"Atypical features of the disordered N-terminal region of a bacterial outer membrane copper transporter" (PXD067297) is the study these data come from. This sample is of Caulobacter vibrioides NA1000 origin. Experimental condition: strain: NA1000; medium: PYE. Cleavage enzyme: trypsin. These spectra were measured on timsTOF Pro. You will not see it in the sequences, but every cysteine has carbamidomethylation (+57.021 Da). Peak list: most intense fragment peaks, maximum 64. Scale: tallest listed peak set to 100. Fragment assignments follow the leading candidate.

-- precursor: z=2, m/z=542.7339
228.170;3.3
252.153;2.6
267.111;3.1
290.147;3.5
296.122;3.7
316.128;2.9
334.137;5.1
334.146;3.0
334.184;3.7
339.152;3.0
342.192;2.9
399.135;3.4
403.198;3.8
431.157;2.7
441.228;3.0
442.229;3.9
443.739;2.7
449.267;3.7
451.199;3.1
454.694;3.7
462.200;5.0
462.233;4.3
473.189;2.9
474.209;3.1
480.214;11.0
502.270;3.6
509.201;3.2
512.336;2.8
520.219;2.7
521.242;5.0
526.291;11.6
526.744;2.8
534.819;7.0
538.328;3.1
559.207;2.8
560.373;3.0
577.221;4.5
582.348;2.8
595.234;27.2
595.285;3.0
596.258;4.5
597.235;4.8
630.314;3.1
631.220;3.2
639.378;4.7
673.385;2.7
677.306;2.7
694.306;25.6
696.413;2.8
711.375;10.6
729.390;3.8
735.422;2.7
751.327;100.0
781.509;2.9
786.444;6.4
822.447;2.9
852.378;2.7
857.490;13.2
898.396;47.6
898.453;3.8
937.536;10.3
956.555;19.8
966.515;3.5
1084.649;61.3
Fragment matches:
ion	m/z
b3-H2O	316.128
b3	334.137
y4-H2O	462.200
y4	480.214
y5-H2O	577.221
y5	595.234
y6	694.306
y7	751.327
y8	898.396
Suggested sequence: DAFGVDSDMK, 99%
Elemental formula: C45H69N11O18S
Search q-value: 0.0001
Species: Caulobacter vibrioides
Precursor neutral mass: 1083.453 Da
Order not shown by the fragments: D1-A2, S7-K10